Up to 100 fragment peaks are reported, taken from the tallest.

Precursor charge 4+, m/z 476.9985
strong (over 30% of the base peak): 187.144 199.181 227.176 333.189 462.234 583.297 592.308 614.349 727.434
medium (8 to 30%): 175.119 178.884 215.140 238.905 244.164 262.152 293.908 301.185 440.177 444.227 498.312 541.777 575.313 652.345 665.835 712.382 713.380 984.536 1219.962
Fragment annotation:
  175.119 y1+
  262.152 y2+
  333.189 y3+
  444.227 b11+++
  462.234 y4+
  541.777 b9++
  575.313 y5+
  583.297 b10-H2O++
  592.308 b10++
  665.835 b11++
  713.380 b12-H2O++
First choice: KDLDPEREVTFLEASR
Assignment confidence: 0.90
Lower-ranked matches: none close
Mass error: +0.5 ppm | Cleavages seen: 7 of 15 | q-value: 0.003 | Protein match: Ras-related protein Rab-4B (Rab4b, Q91ZR1) | Protein positions: 123-138

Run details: The sample derives from Mus musculus. Proteins were digested with trypsin. Spectra from Orbitrap Exploris 480, fragmentation method HCD.